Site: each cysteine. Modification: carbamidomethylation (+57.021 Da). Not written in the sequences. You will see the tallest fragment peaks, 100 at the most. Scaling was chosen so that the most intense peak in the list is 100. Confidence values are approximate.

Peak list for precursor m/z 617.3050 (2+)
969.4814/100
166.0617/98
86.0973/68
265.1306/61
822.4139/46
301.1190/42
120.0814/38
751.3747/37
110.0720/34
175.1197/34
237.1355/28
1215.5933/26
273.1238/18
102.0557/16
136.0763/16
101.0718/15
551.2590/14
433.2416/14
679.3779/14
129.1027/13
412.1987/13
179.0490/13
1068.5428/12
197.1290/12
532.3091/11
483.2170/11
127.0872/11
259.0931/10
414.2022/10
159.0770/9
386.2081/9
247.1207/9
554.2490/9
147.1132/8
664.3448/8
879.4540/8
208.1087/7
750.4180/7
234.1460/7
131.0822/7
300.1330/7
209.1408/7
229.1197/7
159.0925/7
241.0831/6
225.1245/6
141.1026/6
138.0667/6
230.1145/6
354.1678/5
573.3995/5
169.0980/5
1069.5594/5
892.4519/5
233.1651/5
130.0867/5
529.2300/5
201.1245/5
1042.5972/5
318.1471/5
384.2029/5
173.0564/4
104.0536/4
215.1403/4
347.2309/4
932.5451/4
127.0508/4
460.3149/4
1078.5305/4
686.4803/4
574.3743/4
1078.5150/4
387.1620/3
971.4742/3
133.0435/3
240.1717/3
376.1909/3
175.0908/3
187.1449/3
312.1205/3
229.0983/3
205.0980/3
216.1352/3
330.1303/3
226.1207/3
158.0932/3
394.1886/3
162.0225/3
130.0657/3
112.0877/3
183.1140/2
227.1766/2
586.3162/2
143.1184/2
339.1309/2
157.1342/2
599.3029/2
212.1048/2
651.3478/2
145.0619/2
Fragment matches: 175.1197 y1; 551.2590 y4; 664.3448 y5; 751.3747 y6; 376.1909 y6²⁺; 822.4139 y7; 969.4814 y8; 1068.5428 y9; 166.0617 b1; 265.1306 b2; 412.1987 b3; 158.0932 y1-NH3; 273.1238 y2-NH3; 387.1620 y3-NH3; 247.1207 b2-H2O; 394.1886 b3-H2O; 138.0667 a1; 237.1355 a2; 384.2029 a3; 131.0822 internal AS-CO; 159.0770 internal AS; 183.1140 internal SL-H2O; 201.1245 internal SL; 86.0973 imm(L/I); 110.0720 imm(H); 112.0877 imm(R-NH3); 120.0814 imm(F)
Candidates, best first:
- [+27.9949]-HVFASLFNDR (90%)
Modified residues: formylation on the N-terminus
Intensity explained: 58%
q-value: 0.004
Residues the ladder does not order: F7-D9

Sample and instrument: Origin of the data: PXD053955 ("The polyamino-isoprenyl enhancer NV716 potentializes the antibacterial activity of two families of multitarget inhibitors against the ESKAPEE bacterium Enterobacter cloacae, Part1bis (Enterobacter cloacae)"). Source species: Enterobacter cloacae. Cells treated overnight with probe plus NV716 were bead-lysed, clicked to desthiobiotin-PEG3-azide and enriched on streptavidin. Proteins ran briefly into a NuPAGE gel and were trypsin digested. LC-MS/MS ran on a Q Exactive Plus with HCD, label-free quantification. Sample details: strain: ATCC 23355; material: cell lysate; extract: streptavidin enrichment of click-labelled proteins. Protein cleavage by trypsin. Instrument | Q Exactive Plus. The peak lists were processed by MaxQuant, which moves fragments of known charge to their 1+ m/z.